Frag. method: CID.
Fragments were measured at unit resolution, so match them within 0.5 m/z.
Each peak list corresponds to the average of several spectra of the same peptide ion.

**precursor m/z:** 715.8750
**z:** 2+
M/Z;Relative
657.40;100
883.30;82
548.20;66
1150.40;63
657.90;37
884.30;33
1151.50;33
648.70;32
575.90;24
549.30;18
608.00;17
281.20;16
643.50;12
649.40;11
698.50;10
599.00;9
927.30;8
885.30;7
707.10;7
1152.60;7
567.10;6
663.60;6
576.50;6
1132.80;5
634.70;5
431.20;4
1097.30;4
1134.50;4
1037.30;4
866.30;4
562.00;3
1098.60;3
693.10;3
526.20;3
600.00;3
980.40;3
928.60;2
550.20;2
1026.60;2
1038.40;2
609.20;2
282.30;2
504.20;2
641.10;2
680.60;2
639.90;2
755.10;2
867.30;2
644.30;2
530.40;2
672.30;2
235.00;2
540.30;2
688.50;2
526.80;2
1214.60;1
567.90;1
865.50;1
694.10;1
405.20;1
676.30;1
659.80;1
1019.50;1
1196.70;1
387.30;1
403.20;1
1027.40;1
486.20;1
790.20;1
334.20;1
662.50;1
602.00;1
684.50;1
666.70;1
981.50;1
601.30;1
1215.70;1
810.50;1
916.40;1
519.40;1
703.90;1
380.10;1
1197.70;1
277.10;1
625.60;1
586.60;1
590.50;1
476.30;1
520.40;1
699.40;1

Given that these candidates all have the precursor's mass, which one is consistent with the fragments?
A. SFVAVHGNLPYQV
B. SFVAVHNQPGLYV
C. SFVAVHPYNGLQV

Choose B, SFVAVHNQPGLYV.

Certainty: 99%
Ion assignments: y2 at 281.20 | b5 at 504.20 | y5 at 548.20 | b11++ at 575.90 | y11++ at 599.00 | b6 at 641.10 | b12++ at 657.40 | b8-NH3 at 866.30 | b8-NH3 13C at 867.30 | b8 at 883.30 | b8 13C at 884.30 | y8 at 927.30 | b9 at 980.40 | b9 13C at 981.50 | b10 at 1037.30 | b10 13C at 1038.40 | b11 at 1150.40 | b11 13C at 1151.50